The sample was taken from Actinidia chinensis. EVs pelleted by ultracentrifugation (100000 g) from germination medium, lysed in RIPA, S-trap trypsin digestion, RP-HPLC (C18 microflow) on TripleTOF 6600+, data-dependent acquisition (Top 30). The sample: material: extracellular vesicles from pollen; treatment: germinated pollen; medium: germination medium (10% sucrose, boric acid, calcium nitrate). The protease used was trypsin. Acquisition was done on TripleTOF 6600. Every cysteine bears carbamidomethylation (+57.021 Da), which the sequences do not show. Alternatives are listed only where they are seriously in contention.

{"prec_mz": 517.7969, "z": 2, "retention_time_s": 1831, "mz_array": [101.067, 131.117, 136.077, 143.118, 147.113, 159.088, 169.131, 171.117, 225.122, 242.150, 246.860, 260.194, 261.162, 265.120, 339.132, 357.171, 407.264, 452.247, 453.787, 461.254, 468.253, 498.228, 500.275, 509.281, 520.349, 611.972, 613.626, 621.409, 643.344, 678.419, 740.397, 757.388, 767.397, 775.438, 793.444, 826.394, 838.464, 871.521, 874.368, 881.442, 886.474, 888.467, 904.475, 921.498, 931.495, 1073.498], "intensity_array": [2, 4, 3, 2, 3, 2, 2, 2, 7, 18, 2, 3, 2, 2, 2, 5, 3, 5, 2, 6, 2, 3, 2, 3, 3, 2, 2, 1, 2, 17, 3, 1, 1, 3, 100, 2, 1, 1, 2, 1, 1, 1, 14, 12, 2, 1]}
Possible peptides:
1) LQDGTIFLK	firm
Mods: none
Formula: C48H79N11O14
Precursor mass error: -1.5 ppm
Matched intensity: 79%
Cleavages seen: 7 of 8
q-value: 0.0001
Source protein: peptidylprolyl isomerase (CEY00_Acc16648, A0A2R6QJP9)
Protein's organism: Actinidia chinensis
Neutral mass: 1033.579 Da
Fragment annotation: 793.44 -> y7, 242.15 -> b2, 678.42 -> y6, 904.48 -> y8-NH3, 921.50 -> y8, 225.12 -> b2-NH3, 461.25 -> y8^2+, 452.25 -> y8-H2O^2+, 357.17 -> b3, 775.44 -> y7-H2O, 147.11 -> y1, 509.28 -> p-NH3^2+, 260.19 -> y2, 520.35 -> y4, 407.26 -> y3, 261.16 -> int. IF, 757.39 -> b7-H2O